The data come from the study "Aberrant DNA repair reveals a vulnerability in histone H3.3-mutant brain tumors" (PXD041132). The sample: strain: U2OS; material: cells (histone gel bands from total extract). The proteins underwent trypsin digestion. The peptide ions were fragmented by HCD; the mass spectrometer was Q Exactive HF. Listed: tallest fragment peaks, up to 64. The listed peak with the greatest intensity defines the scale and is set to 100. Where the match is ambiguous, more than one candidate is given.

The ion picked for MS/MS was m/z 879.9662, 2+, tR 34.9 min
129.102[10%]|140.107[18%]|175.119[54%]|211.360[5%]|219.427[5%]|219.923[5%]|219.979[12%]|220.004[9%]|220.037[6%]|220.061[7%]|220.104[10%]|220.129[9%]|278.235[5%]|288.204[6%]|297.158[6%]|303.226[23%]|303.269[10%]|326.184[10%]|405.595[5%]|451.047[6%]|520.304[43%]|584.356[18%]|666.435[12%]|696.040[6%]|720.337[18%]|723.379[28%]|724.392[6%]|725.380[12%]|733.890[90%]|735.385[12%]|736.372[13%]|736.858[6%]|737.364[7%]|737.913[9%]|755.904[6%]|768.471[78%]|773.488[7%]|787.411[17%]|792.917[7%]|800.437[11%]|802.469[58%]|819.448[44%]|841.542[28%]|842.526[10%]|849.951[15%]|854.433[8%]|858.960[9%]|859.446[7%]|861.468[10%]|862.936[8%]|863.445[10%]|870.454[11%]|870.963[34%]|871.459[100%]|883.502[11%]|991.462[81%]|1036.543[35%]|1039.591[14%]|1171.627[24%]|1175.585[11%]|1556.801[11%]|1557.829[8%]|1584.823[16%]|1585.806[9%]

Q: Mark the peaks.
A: y_1 = 175.119; y_2 = 288.204; b_4-NH3 = 297.158; y_8++ = 520.304; y_5 = 584.356; b_7 = 720.337; y_11++ = 723.379; b_13++ = 736.372; y_6 = 768.471; y_13++ = 787.411; b_14++ = 792.917; precursor-H2O++ = 870.963; precursor-NH3++ = 871.459; y_7 = 883.502; b_9 = 991.462; y_8 = 1039.591; b_10 = 1175.585; y_13-NH3 = 1556.801; b_14 = 1584.823

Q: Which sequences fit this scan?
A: GKGAYQDRDK(+56.03)PAQIR (prob. 90%)

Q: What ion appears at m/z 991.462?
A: Ion b_9 is the peak at m/z 991.462: the first 9 residues (GKGAYQDRD), charge 1+.